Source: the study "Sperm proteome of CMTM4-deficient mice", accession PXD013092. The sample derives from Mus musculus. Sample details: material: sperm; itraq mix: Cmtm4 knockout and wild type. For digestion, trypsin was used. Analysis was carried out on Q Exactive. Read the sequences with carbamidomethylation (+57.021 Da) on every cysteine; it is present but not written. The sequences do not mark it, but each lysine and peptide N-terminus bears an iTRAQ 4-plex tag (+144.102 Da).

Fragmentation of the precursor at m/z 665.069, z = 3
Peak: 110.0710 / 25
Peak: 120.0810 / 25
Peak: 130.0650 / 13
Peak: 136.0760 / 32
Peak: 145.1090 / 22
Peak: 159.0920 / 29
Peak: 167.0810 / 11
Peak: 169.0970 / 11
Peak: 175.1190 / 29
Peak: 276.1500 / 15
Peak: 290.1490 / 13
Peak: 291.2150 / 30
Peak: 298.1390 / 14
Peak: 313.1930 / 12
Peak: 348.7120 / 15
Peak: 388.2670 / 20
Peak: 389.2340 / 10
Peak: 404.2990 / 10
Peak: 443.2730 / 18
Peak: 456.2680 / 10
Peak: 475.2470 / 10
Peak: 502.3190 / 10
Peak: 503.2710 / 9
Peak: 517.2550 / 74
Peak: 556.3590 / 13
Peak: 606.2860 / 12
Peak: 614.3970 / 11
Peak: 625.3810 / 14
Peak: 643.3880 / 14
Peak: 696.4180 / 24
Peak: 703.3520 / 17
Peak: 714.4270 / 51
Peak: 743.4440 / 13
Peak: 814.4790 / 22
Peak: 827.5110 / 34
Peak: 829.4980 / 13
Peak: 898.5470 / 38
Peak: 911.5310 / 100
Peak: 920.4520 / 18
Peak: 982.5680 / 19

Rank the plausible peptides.
GLQLSALALAPAEVQVLR - confident

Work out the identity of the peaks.
145.1090  intact tag
169.0970  internal AP
175.1190  y(1)
298.1390  internal PAE
443.2730  b(3)
456.2680  y(8)++
556.3590  b(4)
614.3970  y(5)
625.3810  b(5)-H2O
643.3880  b(5)
696.4180  b(6)-H2O
714.4270  b(6)
743.4440  y(6)
814.4790  y(7)
827.5110  b(7)
898.5470  b(8)
911.5310  y(8)
982.5680  y(9)

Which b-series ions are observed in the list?
b3, b4, b5, b6, b7 and b8.